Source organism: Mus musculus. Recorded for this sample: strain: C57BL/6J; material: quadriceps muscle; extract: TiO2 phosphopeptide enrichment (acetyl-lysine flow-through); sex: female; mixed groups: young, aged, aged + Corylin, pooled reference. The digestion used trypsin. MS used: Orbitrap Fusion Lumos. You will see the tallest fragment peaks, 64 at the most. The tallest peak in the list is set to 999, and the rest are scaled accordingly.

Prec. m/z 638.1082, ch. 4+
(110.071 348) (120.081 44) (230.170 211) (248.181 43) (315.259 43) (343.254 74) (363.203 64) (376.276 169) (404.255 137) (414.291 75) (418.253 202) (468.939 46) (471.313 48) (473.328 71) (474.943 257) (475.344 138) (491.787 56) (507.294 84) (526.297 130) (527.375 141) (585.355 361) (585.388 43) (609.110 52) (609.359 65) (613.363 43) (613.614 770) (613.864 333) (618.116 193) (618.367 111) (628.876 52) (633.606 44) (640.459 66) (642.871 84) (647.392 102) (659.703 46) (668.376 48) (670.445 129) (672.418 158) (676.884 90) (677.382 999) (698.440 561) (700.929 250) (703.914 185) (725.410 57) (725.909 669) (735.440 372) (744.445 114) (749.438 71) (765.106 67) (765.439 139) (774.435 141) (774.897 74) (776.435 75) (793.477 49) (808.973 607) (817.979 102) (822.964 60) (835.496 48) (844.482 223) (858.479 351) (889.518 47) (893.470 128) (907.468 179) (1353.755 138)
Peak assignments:
376.276  y1 +K(+229.16)
475.344  y2 +V
647.392  y4 +GD
776.435  y5 +E
889.518  y6 +I
672.418  y8++ +PK(+229.16)
700.929  y9++ +G
343.254  b1 +(+229.16)-L
414.291  b2 +A
471.313  b3 +G
585.355  b4 +N
698.440  b5 +L
835.496  b6 +H
418.253  b6++
491.787  b7++ +F
735.440  y10-H3PO4++
808.973  y11-H3PO4++
526.297  b8-H3PO4++
315.259  a1
670.445  a5
613.614  p-H3PO4++++
633.606  p-H2O++++
110.071  immonium H
120.081  immonium F
230.170  tag ion
613.864  p-H3PO4++++ isotope
Top hit: (+229.16)-LAGNLHFS(+79.97)GPK(+229.16)IEGDVK(+229.16)
Probability: 99%
Competing matches: none in contention
Monoisotopic mass: 2548.4023 Da
Share of listed intensity explained: 50%
Bonds covered: 14 of 16
Protein match: AHNAK nucleoprotein (Ahnak, E9Q616)
Protein positions: 5386-5402
Residues whose order the peaks leave open: P10-K11, G14-D15